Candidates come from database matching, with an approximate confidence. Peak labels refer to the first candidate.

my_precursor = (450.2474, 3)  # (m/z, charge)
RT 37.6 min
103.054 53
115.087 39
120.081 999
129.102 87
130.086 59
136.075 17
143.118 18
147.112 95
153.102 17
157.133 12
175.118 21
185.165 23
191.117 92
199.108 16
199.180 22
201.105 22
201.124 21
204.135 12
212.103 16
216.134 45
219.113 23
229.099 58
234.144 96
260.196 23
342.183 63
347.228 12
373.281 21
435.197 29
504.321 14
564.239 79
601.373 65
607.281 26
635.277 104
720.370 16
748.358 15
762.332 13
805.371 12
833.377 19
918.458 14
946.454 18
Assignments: y1 +K 147.112, y2 +L 260.196, y3 +L 373.281, y4 +M 504.321, y5 +P 601.373, b3 +RYD 435.197, b4 +E 564.239, b5 +A 635.277, b6 +L 748.358, y1-18 129.102, y1-17 130.086, a5 607.281, a6 720.370, int LPM 342.183, imm. Y 136.075
Proposed peptides:
1. RYDEALPMLLK | 0.99
PTMs: none | Elemental formula: C61H101N15O17S | Theoretical neutral mass: 1347.7221 Da | Matched intensity: 30% | Cleavages seen: 8 of 10 | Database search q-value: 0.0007 | Protein: Uncharacterized protein (PCOR1329_LOCUS21661, A0ABN9RLB9) | Residues: 314-324

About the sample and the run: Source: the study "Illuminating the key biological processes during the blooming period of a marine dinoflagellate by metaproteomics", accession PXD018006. Sample origin: Prorocentrum donghaiense. The sample was digested using trypsin. These are HCD spectra acquired on Q Exactive HF.